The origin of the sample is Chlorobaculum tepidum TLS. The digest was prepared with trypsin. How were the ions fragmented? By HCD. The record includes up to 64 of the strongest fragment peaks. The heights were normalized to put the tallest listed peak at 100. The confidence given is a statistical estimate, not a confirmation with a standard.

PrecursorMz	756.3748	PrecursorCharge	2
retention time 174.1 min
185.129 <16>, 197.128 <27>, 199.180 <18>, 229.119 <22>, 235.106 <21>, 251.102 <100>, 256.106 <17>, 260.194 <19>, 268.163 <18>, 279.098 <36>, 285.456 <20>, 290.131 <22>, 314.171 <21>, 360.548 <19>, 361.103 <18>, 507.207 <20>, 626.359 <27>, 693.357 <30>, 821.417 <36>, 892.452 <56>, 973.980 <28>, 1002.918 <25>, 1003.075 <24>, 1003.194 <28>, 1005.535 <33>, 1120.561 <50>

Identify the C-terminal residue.
Arginine [R].

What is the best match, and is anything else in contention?
DYLDLAQEIFER (99%)

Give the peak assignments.
internal LA	185.13
internal LD	229.12
a2	251.10
b2	279.10
b4	507.21
y5	693.36
y6	821.42
y7	892.45
y8	1005.54
y9	1120.56

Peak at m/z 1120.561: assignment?
The ion y9 accounts for m/z 1120.561: the last 9 residues (DLAQEIFER), charge 1+.

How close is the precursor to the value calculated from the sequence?
The error is +3.1 ppm relative to the theoretical m/z of 756.3725.

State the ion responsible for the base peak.
It is a2 at m/z 251.102: the first 2 residues (DY), charge 1+, minus CO.